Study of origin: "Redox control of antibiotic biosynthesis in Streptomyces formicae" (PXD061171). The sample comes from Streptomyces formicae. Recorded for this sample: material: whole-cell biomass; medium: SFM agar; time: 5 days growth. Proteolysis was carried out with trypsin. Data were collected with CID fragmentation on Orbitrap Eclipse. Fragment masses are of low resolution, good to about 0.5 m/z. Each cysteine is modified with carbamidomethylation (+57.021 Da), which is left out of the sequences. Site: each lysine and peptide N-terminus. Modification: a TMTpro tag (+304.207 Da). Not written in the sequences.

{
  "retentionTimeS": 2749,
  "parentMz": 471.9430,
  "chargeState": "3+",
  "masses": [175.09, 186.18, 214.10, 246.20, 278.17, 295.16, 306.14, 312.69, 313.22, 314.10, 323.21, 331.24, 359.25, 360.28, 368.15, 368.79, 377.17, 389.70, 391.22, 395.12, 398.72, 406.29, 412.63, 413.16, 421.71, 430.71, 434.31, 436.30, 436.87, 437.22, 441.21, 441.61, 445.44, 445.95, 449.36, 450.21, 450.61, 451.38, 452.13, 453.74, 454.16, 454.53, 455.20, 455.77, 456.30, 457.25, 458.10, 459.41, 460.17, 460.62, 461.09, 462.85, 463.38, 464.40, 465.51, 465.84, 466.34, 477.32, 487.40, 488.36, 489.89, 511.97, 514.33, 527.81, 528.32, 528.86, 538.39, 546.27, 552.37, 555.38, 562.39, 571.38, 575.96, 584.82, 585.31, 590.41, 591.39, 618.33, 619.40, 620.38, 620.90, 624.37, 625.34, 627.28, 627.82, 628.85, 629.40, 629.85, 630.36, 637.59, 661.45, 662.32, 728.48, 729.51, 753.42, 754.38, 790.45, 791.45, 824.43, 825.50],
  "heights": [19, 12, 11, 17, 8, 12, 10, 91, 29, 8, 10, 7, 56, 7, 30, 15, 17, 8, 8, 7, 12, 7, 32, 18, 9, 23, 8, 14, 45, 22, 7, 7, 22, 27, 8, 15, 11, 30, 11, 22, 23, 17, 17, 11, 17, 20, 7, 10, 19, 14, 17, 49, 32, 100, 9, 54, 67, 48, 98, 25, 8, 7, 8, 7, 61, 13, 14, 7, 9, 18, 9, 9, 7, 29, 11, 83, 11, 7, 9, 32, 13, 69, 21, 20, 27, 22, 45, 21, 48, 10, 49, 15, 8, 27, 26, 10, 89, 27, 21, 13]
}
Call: TAIAEHQLAR
Est. probability: 99%
Elemental formula: C55[13C]7H105N17[15N]2O18; Precursor error: +0.8 ppm; Share of listed intensity explained: 50%; Bond coverage: 9 of 9; Organism: Streptomyces formicae; Residues the ladder does not order: none
Peak identities: 175.09 y1; 246.20 y2; 312.69 y5^2; 359.25 y3; 360.28 y3 iso1; 377.17 y6^2; 406.29 b1; 412.63 y7^2; 449.36 a2; 464.40 b6^2; 466.34 parent-H2O^3; 477.32 b2; 487.40 y4; 488.36 y4 iso1; 528.32 b7^2; 562.39 a3; 575.96 b8-H2O^2; 584.82 b8^2; 590.41 b3; 591.39 b3 iso1; 620.38 b9^2; 624.37 y5; 625.34 y5 iso1; 661.45 b4; 662.32 b4 iso1; 753.42 y6; 754.38 y6 iso1; 790.45 b5; 791.45 b5 iso1; 824.43 y7; 825.50 y7 iso1